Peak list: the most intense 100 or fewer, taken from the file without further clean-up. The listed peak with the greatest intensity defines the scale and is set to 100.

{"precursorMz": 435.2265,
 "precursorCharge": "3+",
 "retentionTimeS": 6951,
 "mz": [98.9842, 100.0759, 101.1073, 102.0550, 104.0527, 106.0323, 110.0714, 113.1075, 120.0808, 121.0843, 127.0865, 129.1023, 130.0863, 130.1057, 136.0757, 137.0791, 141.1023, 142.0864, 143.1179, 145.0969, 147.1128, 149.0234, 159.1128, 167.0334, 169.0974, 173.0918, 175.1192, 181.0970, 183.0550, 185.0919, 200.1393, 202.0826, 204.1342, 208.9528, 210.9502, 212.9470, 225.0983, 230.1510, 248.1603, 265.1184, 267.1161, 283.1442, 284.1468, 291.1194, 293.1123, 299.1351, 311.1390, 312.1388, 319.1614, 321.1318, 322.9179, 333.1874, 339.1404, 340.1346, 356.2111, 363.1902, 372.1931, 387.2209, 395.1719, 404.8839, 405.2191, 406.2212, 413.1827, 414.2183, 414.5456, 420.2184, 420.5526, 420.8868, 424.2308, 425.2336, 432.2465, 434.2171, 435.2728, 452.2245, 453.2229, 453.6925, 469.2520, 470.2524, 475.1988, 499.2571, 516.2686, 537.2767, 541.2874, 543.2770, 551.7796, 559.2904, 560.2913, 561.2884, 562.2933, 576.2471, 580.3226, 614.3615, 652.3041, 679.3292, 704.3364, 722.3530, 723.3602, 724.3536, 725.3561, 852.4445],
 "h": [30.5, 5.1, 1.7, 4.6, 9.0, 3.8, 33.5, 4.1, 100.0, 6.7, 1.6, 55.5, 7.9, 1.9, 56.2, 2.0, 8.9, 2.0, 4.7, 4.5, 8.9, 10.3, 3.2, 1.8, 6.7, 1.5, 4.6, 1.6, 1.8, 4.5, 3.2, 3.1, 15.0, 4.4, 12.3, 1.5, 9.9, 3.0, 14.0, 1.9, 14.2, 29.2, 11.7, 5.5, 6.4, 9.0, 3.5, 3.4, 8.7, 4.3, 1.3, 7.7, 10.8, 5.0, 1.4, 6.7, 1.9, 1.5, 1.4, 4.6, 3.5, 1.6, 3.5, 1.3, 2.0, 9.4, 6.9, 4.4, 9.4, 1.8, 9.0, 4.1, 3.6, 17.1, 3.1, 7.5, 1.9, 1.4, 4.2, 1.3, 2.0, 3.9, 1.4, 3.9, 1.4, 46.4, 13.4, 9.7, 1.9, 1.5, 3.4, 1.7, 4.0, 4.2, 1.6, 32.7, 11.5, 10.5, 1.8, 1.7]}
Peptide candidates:
* HSNIKYELD(+57.02)K | 75%
Measured neutral mass: 1302.658 Da
Ion assignments:
- K immonium, 101.1073
- E immonium, 102.0550
- H immonium, 110.0714
- y1-H2O, 129.1023
- y1-NH3, 130.0863
- y1-H2O+i, 130.1057
- Y immonium, 136.0757
- Y immonium+i, 137.0791
- y1, 147.1128
- b2, 225.0983
- y2, 319.1614
- b3-H2O, 321.1318
- b3, 339.1404
- b6-H2O(2+), 363.1902
- b6(2+), 372.1931
- a4, 424.2308
- a4+i, 425.2336
- y3, 432.2465
- b4, 452.2245
- y4-H2O, 543.2770
- b5, 580.3226
- y5, 724.3536
- y5+i, 725.3561
- y6, 852.4445

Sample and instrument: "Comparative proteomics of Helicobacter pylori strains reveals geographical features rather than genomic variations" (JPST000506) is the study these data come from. Recorded for this sample: organism: Helicobacter pylori. The protease here was trypsin.